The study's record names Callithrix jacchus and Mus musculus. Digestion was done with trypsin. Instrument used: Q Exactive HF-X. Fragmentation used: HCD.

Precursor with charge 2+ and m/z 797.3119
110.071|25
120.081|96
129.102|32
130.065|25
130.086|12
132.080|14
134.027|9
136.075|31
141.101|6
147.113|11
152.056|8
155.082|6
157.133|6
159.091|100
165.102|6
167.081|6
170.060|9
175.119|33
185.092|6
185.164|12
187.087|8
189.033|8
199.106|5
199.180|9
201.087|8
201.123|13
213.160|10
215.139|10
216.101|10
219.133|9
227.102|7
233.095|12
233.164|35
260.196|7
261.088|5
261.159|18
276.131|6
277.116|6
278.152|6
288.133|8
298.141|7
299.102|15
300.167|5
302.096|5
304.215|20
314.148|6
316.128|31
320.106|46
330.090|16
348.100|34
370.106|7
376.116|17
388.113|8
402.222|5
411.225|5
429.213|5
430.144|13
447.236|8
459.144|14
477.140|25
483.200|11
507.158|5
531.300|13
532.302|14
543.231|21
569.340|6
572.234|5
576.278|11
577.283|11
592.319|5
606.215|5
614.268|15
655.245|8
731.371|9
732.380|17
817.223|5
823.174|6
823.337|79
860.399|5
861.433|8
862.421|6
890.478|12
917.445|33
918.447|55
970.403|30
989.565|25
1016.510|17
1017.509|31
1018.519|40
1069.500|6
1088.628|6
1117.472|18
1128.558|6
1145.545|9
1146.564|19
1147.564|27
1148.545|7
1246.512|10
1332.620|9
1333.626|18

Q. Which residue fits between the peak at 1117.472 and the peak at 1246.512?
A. The observed gap, 129.040, agrees with the residue mass of glutamate (E), 129.043.

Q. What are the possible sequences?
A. C(cm)WEFFPAGDC(cm)FR
How sure: firm

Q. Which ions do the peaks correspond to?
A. [(159.09, "imm(W)"), (120.08, "imm(F)"), (823.34, "y(7)"), (320.11, "a(2)"), (348.10, "b(2)"), (175.12, "y(1)"), (970.40, "y(8)"), (477.14, "b(3)"), (1117.47, "y(9)"), (330.09, "b(2)-H2O"), (483.20, "y(3)"), (1246.51, "y(10)"), (134.03, "a(1)"), (655.25, "y(5)")]
Further peaks fit a co-eluting peptide: FLWEVGEAEAWVR/2 at m/z 796.40, with b(2) 261.16, b(3) 447.24, y(4) 531.30, b(4) 576.28, y(8) 917.45, y(9) 1016.51, y(10) 1145.55